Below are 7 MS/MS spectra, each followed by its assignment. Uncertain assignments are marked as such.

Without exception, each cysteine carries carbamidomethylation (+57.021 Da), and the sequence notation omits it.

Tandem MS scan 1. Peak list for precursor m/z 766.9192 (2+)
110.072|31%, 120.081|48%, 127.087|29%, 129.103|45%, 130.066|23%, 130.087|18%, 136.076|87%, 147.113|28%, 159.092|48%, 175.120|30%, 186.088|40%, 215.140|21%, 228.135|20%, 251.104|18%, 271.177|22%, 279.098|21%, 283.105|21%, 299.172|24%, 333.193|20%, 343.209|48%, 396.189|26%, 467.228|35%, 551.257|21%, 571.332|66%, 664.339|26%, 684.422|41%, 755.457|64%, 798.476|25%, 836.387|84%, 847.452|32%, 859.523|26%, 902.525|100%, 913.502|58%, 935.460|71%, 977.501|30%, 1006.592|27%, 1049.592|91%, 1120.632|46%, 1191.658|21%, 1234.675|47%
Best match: GGALNAFFALGK[+43.0058]PAR [90%]
Mass error: -1.4 ppm
Bonds covered: 10 of 14
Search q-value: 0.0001
Measured neutral mass: 1531.824 Da
Fragment annotation: 120.08 (imm F), 175.12 (y1), 186.09 (b3), 228.14 (LN internal), 271.18 (a4), 299.17 (b4), 343.21 (y3), 396.19 (b5-17), 467.23 (b6-17), 571.33 (y5), 684.42 (y6), 755.46 (y7), 902.53 (y8), 1049.59 (y9), 1120.63 (y10), 1234.68 (y11)

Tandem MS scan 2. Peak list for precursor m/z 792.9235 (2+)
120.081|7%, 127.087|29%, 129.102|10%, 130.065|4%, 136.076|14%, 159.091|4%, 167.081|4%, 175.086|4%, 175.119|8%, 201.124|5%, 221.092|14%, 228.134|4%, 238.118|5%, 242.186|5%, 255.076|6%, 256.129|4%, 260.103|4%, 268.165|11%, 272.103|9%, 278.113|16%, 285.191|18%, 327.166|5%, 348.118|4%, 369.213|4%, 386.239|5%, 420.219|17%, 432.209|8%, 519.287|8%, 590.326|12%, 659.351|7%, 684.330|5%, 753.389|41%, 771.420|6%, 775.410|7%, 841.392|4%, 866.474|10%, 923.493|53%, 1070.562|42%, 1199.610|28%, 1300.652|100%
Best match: LK[+43.0058]TEFGIYAVSTGR [85%] or [+43.0058]-LKTEFGIYAVSTGR [5%]
Too few site-determining ions to place the modification firmly.
Mass error: +1.1 ppm
Bonds covered: 10 of 13
Measured neutral mass: 1583.832 Da
Fragment annotation (best match): 120.08 (imm F), 136.08 (imm Y), 175.12 (y1), 268.17 (b2-17), 285.19 (b2), 369.21 (b3-17), 386.24 (b3), 420.22 (y4), 519.29 (y5), 590.33 (y6), 753.39 (y7), 866.47 (y8), 923.49 (y9), 1070.56 (y10), 1199.61 (y11), 1300.65 (y12)

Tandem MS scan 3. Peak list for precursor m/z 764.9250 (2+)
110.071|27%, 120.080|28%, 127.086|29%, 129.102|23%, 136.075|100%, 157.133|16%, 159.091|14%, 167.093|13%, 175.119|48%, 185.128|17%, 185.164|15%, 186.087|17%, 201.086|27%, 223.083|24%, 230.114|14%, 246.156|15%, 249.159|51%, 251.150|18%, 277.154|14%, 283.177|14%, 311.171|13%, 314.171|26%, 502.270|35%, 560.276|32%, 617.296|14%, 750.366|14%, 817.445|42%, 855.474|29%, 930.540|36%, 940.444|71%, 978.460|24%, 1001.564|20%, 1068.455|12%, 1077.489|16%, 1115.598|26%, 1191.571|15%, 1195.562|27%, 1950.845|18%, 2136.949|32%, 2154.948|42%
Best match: LATGANALDTAK[+43.0058]AIR [40%]
Measured neutral mass: 1527.835 Da
Fragment annotation: 157.13 (a2), 175.12 (y1), 185.13 (b2), 817.45 (y7), 930.54 (y8), 1001.56 (y9), 1115.60 (y10)

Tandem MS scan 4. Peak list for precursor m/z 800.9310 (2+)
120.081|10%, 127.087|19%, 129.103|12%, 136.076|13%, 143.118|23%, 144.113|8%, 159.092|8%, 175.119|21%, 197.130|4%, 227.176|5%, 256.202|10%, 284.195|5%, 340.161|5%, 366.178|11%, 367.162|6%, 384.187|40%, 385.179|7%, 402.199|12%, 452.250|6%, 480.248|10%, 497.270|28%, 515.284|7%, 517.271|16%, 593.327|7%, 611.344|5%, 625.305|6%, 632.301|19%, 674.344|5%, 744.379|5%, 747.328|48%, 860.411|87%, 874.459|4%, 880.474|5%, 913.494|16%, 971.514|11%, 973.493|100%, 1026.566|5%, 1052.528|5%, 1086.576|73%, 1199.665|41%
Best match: ETK[+43.0058]LLLIDDNLDR [90%]
Mass error: +0.4 ppm
Bonds covered: 8 of 12
Measured neutral mass: 1599.847 Da
Fragment annotation: 175.12 (y1), 227.18 (LL internal), 384.19 (b3-18), 402.20 (b3), 497.27 (b4-18), 515.28 (b4), 517.27 (y4), 611.34 (b5-17), 632.30 (y5), 747.33 (y6), 860.41 (y7), 973.49 (y8), 1086.58 (y9), 1199.67 (y10)

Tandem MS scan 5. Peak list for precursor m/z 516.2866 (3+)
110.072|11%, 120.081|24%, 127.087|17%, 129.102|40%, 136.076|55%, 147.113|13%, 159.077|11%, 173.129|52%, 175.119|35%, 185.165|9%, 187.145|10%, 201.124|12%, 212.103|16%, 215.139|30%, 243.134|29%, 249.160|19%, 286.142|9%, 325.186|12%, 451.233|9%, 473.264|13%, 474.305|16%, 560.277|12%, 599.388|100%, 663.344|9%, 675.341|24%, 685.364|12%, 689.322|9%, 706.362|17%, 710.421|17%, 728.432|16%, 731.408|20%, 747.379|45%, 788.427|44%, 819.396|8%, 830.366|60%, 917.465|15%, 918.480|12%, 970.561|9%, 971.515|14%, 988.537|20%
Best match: LYK[+43.0058]EEIEPNLKK [25%] or [+43.0058]-LYKEEIEPNLKK [10%]
Too few site-determining ions to place the modification firmly.
Measured neutral mass: 1545.838 Da
Fragment annotation (best match): 129.10 (y1-18), 136.08 (imm Y), 147.11 (y1), 249.16 (a2), 325.19 (PNL internal), 560.28 (b4-17), 599.39 (y5), 689.32 (b5-17), 710.42 (y6-18), 728.43 (y6), 970.56 (y8)

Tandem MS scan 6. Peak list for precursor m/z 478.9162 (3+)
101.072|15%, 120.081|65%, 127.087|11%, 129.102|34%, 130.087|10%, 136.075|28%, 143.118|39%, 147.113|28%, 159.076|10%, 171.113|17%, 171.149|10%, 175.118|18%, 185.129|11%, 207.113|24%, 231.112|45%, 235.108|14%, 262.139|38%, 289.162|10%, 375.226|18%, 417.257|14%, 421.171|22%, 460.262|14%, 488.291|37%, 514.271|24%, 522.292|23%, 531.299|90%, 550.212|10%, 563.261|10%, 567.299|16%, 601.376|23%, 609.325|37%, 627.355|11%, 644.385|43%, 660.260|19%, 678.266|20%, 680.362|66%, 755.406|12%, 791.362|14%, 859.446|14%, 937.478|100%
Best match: QEYEQLIAK[+43.0058]NR [90%]
Mass error: +0.3 ppm
Bonds covered: 8 of 10
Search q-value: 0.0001
Measured neutral mass: 1433.727 Da
Fragment annotation: 101.07 (a1), 136.08 (imm Y), 175.12 (y1), 289.16 (y2), 421.17 (b3), 460.26 (y3), 514.27 (y4-17), 531.30 (y4), 550.21 (b4), 627.36 (y5-17), 644.39 (y5), 660.26 (b5-18), 678.27 (b5), 791.36 (b6)

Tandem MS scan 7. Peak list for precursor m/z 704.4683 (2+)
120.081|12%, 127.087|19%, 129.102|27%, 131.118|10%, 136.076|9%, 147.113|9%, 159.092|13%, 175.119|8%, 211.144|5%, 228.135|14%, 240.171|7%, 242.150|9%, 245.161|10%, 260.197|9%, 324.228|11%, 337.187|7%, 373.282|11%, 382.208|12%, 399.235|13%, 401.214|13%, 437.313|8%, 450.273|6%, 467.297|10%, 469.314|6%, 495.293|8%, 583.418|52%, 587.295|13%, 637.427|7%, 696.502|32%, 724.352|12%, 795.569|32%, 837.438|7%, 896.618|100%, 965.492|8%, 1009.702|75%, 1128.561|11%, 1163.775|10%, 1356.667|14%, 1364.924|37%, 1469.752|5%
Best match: AGVK[+43.0058]LTVLPILLK [90%]
Mass error: -0.3 ppm
Bonds covered: 9 of 12
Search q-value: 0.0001
Measured neutral mass: 1406.922 Da
Fragment annotation: 129.10 (y1-18), 147.11 (y1), 211.14 (LP internal), 228.14 (b3), 260.20 (y2), 324.23 (LPI internal), 373.28 (y3), 382.21 (b4-17), 399.24 (b4), 437.31 (LPIL internal), 495.29 (b5-17), 583.42 (y5), 696.50 (y6), 795.57 (y7), 896.62 (y8), 1009.70 (y9), 1163.78 (y10-17)

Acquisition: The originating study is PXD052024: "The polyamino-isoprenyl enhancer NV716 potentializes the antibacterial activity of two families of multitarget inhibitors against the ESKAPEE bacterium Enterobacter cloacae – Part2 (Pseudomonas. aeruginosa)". The sample is from Pseudomonas aeruginosa BWHPSA046. Protease for the digest: trypsin. Spectra from Q Exactive Plus. Peaks come from MaxQuant's processed lists, in which most multiply charged fragments are given as 1+.